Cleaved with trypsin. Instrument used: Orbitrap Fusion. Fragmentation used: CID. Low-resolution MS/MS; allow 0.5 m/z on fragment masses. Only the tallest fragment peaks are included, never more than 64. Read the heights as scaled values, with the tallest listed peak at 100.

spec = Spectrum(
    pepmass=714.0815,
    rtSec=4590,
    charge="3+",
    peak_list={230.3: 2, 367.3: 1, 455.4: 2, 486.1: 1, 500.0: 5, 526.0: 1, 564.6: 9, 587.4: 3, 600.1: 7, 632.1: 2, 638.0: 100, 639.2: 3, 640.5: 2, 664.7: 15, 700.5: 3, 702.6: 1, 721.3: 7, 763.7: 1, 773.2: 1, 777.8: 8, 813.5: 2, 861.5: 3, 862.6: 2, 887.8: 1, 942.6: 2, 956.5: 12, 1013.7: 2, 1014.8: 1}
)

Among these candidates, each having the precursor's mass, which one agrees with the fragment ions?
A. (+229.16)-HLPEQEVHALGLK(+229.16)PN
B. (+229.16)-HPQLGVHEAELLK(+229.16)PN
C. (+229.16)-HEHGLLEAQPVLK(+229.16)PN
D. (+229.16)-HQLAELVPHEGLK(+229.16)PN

Option: B; peptide: (+229.16)-HPQLGVHEAELLK(+229.16)PN. Matched b and y ions by option: 9 for A, 17 for B, 8 for C and 8 for D.

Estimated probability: 99%
Fragment assignments: y2 = 230.3 | b1 = 367.3 | b7^2 = 500.0 | b8^2 = 564.6 | y3 = 587.4 | b9^2 = 600.1 | b13^3 = 638.0 | b10^2 = 664.7 | y4 = 700.5 | b12^2 = 777.8 | y5 = 813.5 | b6 = 861.5 | b6+i = 862.6 | y6 = 942.6 | b13^2 = 956.5 | y7 = 1013.7 | y7+i = 1014.8